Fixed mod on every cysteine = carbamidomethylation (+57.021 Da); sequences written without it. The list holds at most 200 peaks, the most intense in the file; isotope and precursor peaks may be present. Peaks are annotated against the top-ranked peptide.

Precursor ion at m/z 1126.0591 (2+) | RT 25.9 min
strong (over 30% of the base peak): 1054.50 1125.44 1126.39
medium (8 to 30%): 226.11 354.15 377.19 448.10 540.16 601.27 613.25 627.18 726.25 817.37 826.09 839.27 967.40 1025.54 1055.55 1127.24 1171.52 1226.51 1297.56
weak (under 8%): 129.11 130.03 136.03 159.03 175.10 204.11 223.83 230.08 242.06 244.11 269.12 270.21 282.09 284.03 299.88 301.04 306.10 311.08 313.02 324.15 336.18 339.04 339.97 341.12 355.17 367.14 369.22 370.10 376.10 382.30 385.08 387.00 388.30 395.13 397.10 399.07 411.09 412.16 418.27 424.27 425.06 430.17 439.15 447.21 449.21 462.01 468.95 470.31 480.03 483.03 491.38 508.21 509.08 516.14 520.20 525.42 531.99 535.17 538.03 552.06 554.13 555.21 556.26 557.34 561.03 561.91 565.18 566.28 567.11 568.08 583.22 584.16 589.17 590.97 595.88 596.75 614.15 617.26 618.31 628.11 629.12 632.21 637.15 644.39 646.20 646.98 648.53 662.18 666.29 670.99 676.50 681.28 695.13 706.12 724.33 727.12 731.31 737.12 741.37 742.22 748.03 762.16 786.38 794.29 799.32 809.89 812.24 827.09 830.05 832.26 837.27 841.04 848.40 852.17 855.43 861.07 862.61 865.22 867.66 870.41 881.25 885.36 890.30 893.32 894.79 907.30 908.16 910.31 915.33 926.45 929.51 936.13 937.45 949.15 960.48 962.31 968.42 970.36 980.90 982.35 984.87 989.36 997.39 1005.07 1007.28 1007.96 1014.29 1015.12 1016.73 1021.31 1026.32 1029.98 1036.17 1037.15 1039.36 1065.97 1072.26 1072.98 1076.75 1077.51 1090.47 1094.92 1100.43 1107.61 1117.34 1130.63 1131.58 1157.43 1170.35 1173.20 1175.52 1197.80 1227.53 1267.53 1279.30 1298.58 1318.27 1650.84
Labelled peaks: y1 at 175.10 | b3-H2O at 284.03 | y2 at 306.10 | b5-H2O at 412.16 | b5 at 430.17 | y4 at 540.16 | b7-H2O at 583.22 | b7 at 601.27 | y5 at 627.18 | y5 iso1 at 628.11 | b8-NH3 at 681.28 | y6 at 726.25 | y6 iso1 at 727.12 | y16++ at 826.09 | y7 at 839.27 | y8-NH3 at 893.32 | y8 at 910.31 | a10 at 926.45 | y9 at 967.40 | y9 iso1 at 968.42 | a11 at 997.39 | b11 at 1025.54 | y10 at 1054.50 | y10 iso1 at 1055.55 | y12 at 1226.51 | y12 iso1 at 1227.53 | b14-NH3 at 1267.53 | y13 at 1297.56 | y13 iso1 at 1298.58
Interpretation: VTTGAGNPQQATASGALVSSFMR
P(correct): 99%
Modified residues: none | Elemental formula: C94H155N29O33S | Error: -1.2 ppm | Explained intensity: 25% | Backbone bonds with an ion: 13 of 22 | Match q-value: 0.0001 | Order taken from the database: V1-A5, G6-N7, P8-Q10, T12-A13, S20-F21

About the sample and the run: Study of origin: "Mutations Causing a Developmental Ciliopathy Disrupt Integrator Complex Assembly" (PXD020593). Species listed for the study: Drosophila melanogaster and Homo sapiens. The study identifies INTS13 germline variants in families with an oral-facial-digital ciliopathy and tests how they affect Integrator complex assembly. These runs are affinity pull-downs from nuclear extracts of S2 cells expressing tagged wild-type INTS13, the two patient-derived INTS13 variants, or INTS15, compared with control pull-downs, to identify co-purifying Integrator subunits. Sample details: strain: S2. Enzyme used for proteolysis: trypsin. Instrument of acquisition: Orbitrap Fusion. Fragment m/z values are accurate only to about 0.5.